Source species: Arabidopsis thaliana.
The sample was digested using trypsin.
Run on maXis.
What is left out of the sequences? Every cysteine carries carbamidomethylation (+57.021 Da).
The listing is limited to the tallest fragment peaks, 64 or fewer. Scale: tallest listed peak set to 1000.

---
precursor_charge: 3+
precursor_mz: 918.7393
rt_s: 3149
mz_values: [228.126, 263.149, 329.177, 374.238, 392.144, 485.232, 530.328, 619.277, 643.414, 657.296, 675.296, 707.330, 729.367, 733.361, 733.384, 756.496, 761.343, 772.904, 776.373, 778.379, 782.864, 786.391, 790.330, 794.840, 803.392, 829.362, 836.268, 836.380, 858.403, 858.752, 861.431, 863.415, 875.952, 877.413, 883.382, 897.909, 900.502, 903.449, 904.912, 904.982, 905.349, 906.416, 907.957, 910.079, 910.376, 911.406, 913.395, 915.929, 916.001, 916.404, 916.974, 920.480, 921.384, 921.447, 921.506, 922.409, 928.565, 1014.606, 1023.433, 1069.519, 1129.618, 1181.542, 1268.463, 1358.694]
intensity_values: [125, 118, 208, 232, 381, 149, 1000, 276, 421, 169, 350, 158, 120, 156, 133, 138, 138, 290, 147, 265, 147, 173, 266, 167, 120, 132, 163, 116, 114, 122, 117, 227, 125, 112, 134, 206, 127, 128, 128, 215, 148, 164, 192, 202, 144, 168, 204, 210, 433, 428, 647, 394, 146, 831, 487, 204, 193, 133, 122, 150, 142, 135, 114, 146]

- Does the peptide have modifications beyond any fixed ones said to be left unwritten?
  Yes. Modification(s): oxidation on M11.

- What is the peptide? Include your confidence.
  #1 FDEPSVDDSEM(ox)QNDDSGNLIGVVQK, probability 99%

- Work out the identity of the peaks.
  y3: 374.238
b3: 392.144
y5: 530.328
y6: 643.414
b6-H2O: 657.296
b6: 675.296
y7: 756.496
b7: 790.330
b8: 905.349
y11: 1129.618
b11: 1268.463
y13: 1358.694

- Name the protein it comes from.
  Protein VACUOLELESS1 (VCL1, Q93VQ0), residues 221 to 245; the same sequence is also encoded elsewhere (other genes: 1).

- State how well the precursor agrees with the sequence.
  Against the calculated m/z of 918.7397, the error is -0.5 ppm.

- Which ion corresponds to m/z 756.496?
  m/z 756.496 corresponds to y7, i.e. the last 7 residues (LIGVVQK), charge 1+.